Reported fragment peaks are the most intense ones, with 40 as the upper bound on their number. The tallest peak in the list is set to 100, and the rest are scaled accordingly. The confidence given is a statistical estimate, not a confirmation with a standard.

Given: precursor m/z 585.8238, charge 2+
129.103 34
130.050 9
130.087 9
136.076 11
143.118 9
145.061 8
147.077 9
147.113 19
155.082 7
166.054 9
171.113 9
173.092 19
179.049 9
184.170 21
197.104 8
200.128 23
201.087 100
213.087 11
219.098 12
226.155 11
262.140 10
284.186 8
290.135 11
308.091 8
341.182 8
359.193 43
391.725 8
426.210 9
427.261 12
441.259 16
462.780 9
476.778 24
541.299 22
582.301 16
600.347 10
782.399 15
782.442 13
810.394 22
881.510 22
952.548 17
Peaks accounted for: 219.10 y2 +EA, 290.14 y3 +A, 226.16 b2 +PK, 782.44 b7, 391.73 b7++, 881.51 b8 +V, 441.26 b8++, 952.55 b9 +A, 476.78 b9++, 541.30 b10++ +E, 201.09 y2-H2O
Proposed peptide: PKKLDEAVAEA
Match probability: 99%
Other contenders: none
Modified residues: none | Formula: C51H87N13O18 | Calculated monoisotopic mass: 1169.6292 Da | Matched intensity: 39% | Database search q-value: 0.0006 | Measured neutral mass: 1169.633 Da | Stretches of unproven order: P1-K2, K3-A7

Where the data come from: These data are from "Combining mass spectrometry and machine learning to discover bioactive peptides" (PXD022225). The sample is from Mus musculus. Heat-stabilized tissue extracted with 0.5% acetic acid or 6 M urea, 10 kDa MWCO filtration, C8 StageTips, no reduction/alkylation; nano-LC C18 160 min gradient on Q Exactive/QE HF, top6 HCD DDA. The peptides were not produced by a protease digestion step. Spectra were acquired by HCD fragmentation.